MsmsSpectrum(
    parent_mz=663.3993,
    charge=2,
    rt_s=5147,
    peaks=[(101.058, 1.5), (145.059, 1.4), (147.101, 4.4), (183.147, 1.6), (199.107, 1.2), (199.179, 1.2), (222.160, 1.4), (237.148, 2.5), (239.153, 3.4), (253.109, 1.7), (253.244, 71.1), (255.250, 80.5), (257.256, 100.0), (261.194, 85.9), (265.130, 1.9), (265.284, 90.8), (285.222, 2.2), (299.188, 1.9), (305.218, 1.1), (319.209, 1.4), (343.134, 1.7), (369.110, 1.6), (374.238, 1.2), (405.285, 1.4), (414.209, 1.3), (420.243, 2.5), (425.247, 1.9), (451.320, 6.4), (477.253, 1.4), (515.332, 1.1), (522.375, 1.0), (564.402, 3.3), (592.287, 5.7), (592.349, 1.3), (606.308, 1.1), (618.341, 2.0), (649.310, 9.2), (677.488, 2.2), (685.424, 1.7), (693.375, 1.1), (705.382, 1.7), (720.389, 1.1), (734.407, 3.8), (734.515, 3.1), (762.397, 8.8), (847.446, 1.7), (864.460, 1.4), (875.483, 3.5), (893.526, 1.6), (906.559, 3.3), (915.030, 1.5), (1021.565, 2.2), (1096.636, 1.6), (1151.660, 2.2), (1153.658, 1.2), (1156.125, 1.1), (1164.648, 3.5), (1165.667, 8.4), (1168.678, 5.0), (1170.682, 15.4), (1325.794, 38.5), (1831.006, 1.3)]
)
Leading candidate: (tmtpro)-DGDGLLK(tmtpro)
Estimated confidence: 55%
Runners-up: (tmtpro)-DGDGIIK(tmtpro) 35%
The I/L forms fit the peaks equally well.
Neutral mass: 1324.784 Da
Interpreted peaks for the first candidate:
- b1, 420.243
- y1, 451.320
- y2, 564.402
- b3, 592.287
- b4, 649.310
- y3, 677.488
- y4, 734.515
- b5, 762.397
- b6, 875.483
- y6, 906.559
- prec, 1325.794

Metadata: Organism of origin: Cricetulus griseus. Protease used: trypsin. MS/MS acquired on timsTOF Pro.